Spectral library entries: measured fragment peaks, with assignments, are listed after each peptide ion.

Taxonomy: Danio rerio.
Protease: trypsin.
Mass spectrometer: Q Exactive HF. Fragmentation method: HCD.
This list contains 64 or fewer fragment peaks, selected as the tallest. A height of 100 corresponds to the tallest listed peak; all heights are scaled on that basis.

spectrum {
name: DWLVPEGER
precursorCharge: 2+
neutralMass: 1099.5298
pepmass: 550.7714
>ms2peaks
• 110.07 [7]
• 116.07 [2]
• 120.08 [19]
• 129.10 [8]
• 130.07 [4]
• 130.09 [3]
• 132.08 [4]
• 136.08 [8]
• 143.05 [8]
• 147.11 [7]
• 159.09 [2] <imm W>
• 161.09 [3]
• 175.12 [8] <y1+>
• 185.17 [3]
• 186.12 [2]
• 187.09 [6]
• 187.14 [4]
• 189.09 [2]
• 199.18 [31]
• 200.14 [2]
• 201.12 [3]
• 204.13 [12]
• 213.02 [2]
• 213.04 [4]
• 213.09 [2]
• 227.18 [7]
• 242.15 [2]
• 244.09 [2]
• 274.12 [34] <a2+>
• 278.12 [2]
• 284.10 [10] <b2-H2O+>
• 294.14 [5] <y5++>
• 298.14 [6]
• 301.15 [2]
• 302.11 [82] <b2+>
• 319.16 [12]
• 361.18 [10] <y3+>
• 387.20 [2] <a3+>
• 415.20 [29] <b3+>
• 428.19 [5]
• 452.90 [2]
• 466.23 [7]
• 569.27 [3] <y5-H2O+>
• 570.25 [6] <y5-NH3+>
• 587.28 [100] <y5+>
• 629.29 [3]
• 629.83 [2]
• 630.30 [6]
• 686.35 [35] <y6+>
• 740.38 [5]
• 744.33 [4]
• 745.32 [8]
• 794.40 [2]
• 799.43 [40] <y7+>
• 854.48 [2]
• 855.36 [6]
• 856.36 [11]
• 872.37 [4]
• 873.37 [13]
• 874.39 [3]
• 886.48 [2]
• 890.47 [2]
• 931.46 [3]
• 986.46 [5]
}
Confidence: very high, 99%